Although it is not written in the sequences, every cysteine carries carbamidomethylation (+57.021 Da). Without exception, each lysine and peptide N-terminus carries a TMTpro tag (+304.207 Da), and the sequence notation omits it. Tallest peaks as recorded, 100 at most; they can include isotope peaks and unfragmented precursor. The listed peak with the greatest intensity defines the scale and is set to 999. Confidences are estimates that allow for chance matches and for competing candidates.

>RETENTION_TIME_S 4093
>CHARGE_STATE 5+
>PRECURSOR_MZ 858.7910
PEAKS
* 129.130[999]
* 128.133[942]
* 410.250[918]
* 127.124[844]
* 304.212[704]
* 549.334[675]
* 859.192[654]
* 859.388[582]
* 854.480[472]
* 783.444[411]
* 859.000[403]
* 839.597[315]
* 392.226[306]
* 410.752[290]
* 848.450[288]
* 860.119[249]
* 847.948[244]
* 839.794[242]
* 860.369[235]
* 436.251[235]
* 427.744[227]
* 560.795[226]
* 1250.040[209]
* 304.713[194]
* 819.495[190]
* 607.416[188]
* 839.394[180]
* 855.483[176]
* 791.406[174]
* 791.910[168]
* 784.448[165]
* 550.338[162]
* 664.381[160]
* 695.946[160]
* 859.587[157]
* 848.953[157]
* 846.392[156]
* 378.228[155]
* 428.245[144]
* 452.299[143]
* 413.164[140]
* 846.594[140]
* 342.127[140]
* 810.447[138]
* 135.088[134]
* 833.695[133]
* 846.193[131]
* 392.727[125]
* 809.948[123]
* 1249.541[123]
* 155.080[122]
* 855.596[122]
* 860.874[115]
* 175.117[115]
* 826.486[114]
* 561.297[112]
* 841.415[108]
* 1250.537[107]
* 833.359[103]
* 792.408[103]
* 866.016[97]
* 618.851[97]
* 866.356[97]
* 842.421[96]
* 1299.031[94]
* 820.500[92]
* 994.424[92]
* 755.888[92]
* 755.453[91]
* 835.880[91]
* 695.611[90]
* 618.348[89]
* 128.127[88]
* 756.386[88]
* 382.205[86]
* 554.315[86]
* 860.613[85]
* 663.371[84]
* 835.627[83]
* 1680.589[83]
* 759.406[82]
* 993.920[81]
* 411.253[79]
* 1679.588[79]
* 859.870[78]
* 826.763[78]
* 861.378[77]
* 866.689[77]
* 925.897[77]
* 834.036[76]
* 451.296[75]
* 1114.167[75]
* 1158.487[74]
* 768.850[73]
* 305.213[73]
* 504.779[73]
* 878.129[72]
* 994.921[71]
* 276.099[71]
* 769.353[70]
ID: MLPHAPGVQM[Oxidation]QAIPEDAVHEDS[Phospho]GDEDGEDPDKR
Certainty: high
Other candidates: nothing close
Modified residues: oxidation on M10 and phosphorylation on S22
Error: -8.2 ppm
Cleavages seen: 16 of 32
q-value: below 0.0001
Observed mass: 4288.919 Da
What each peak is:
127.124: reporter
128.127: reporter
128.133: reporter
129.130: reporter
155.080: PG internal
175.117: y1
276.099: QM[Oxidation] internal
304.212: y2²⁺
304.713: y2²⁺ isotope
305.213: cleaved tag
342.127: PED internal
382.205: PGVQ internal
392.226: b4²⁺
392.727: b4²⁺ isotope
410.250: y4²⁺
410.752: y4²⁺ isotope
411.253: y4²⁺ 2nd isotope
413.164: PEDA internal
427.744: b5²⁺
428.245: b5²⁺ isotope
436.251: b1
504.779: b7²⁺
549.334: b2
550.338: b2 isotope
554.315: b8²⁺
560.795: y7²⁺
561.297: y7²⁺ isotope
607.416: y2
618.348: b9²⁺
618.851: b9²⁺ isotope
695.611: y15³⁺
695.946: y15³⁺ isotope
755.453: a4
755.888: b11²⁺
756.386: b11²⁺ isotope
768.850: y11²⁺
769.353: y11²⁺ isotope
783.444: b4
784.448: b4 isotope
791.406: b12²⁺
791.910: b12²⁺ isotope
792.408: b12²⁺ 2nd isotope
819.495: y4
820.500: y4 isotope
826.486: a5
847.948: b13²⁺
848.450: b13²⁺ isotope
848.953: b13²⁺ 2nd isotope
854.480: b5
855.483: b5 isotope
866.016: y20³⁺
866.356: y20³⁺ isotope
866.689: y20³⁺ 2nd isotope
993.920: y15-H3PO4²⁺
994.424: y15-H3PO4²⁺ isotope
994.921: y15-H3PO4²⁺ 2nd isotope
1249.541: y20-H3PO4²⁺
1250.040: y20-H3PO4²⁺ isotope
1250.537: y20-H3PO4²⁺ 2nd isotope

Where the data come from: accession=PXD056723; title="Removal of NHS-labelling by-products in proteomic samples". Species listed for the study: Homo sapiens and Bos taurus. The sample: strain: Expi293; material: cell line tryptic peptides; treatment: pooled quench conditions; extract: phosphopeptide enriched (Zr IMAC); pooled channels: Tris, hydroxylamine, methylamine quench. Proteins were proteolysed with trypsin. Mass spectrometer: Orbitrap Ascend. Fragmentation method: HCD.